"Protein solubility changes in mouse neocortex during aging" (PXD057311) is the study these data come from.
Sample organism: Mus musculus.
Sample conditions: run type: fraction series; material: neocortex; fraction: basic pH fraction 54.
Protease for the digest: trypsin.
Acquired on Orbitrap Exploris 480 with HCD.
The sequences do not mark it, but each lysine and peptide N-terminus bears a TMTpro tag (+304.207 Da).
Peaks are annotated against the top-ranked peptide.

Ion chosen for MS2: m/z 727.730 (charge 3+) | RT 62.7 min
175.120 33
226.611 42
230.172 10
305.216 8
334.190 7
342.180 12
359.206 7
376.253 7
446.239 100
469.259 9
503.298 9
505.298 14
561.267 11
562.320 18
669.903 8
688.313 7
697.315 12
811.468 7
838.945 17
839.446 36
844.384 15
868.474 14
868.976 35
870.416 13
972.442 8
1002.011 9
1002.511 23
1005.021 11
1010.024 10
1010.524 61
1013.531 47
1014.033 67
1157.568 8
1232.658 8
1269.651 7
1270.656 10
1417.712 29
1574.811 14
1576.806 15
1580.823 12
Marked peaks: y_1 +R at 175.120 | y_3 +PS at 359.206 | y_4 +S at 446.239 | y_5 +D at 561.267 | y_8 +GPE at 844.384 | y_9 +Q at 972.442 | y_12 +LAI at 1269.651 | y_16 2+ at 838.945 | b_1 +A at 376.253 | b_2 +E at 505.298 | b_3 +G at 562.320 | b_14 2+ at 868.474 | y_3-NH3 at 342.180 | cleaved tag at 305.216 | y_12 isotope at 1270.656
Best hit: AEGPPRLAIQGPEDSPSR
Estimated confidence: 99%
Modified residues: only the fixed ones
Elemental formula: C87[13C]7H154N26[15N]2O31
Matched intensity: 36%
Bond coverage: 10 of 17
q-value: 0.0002
Taxon: Mus musculus
Order not shown by the fragments: P4-R6, L7-I9, G11-E13, P16-S17